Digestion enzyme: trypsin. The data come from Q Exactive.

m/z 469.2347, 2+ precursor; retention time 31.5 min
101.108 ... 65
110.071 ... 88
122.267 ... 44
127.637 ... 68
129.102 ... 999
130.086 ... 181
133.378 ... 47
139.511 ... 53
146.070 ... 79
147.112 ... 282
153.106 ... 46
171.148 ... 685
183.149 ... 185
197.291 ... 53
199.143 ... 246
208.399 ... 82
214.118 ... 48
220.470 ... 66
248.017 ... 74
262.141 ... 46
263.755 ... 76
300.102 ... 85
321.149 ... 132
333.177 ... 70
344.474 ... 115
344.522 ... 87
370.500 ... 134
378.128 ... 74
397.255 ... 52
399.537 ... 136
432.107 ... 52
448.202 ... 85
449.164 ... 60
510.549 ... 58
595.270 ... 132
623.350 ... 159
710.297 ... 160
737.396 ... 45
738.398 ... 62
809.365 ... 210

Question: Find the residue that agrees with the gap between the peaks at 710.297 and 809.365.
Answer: Gap 99.068: valine (V), residue mass 99.068.

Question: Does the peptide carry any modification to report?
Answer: No, nothing to report.

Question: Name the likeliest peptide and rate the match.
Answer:
- KVDFDADK	0.99

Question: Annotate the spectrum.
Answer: y1-H2O = 129.102, y1 = 147.112, y7 = 809.365, y1-NH3 = 130.086, y6 = 710.297, y5 = 595.270, y4 = 448.202, internal DFD = 378.128, y3 = 333.177, a1 = 101.108, internal DFDA = 449.164, y2 = 262.141

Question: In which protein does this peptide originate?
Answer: Large ribosomal subunit protein uL1 (rplA, P0A7L2, Escherichia coli), residues 177 to 184.

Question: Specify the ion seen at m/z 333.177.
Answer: Peak at m/z 333.177, assigned y3: the last 3 residues (ADK), charge 1+.

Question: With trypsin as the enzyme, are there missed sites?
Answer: 1 skipped, after K1.

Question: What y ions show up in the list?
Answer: y1, y2, y3, y4, y5, y6 and y7.